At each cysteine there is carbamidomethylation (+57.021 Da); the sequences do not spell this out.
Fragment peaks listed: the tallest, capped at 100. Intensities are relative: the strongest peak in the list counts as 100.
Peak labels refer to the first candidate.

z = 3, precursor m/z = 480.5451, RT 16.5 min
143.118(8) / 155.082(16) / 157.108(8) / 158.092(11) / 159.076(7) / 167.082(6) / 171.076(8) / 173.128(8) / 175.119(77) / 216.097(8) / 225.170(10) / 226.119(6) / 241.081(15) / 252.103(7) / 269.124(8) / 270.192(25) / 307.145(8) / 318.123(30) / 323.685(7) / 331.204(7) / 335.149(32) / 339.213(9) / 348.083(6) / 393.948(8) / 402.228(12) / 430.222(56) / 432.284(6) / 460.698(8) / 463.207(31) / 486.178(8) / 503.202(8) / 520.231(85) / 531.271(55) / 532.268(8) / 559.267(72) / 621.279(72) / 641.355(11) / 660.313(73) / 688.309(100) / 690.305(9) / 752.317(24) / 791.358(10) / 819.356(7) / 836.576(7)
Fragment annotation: 175.119 -> y1; 335.149 -> y2; 463.207 -> y3; 520.231 -> y4; 621.279 -> y5; 752.317 -> y6; 270.192 -> b2; 430.222 -> b3; 559.267 -> b4; 688.309 -> b5; 819.356 -> b6; 460.698 -> b7 2+; 157.108 -> y1-H2O; 158.092 -> y1-NH3; 318.123 -> y2-NH3; 503.202 -> y4-NH3; 252.103 -> y4-NH3 2+; 402.228 -> a3; 531.271 -> a4; 660.313 -> a5; 791.358 -> a6; 159.076 -> TG internal
Ranking: {"RLCEEMTGQCR": "99%"}
Precursor mass error: +1.3 ppm
Protein: Laminin subunit alpha-3 (LAMA3, Q16787)
Protein positions: 1317-1327
Protein's organism: Homo sapiens
Observed mass: 1438.613 Da
Residues the ladder does not order: R1-L2

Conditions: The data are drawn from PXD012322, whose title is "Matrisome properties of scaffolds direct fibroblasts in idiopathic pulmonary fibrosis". Material from Homo sapiens was analysed. Conditions of this sample: clinical group: healthy. The proteins were cleaved with trypsin. The mass spectrometer used was Q Exactive, with HCD as the fragmentation method.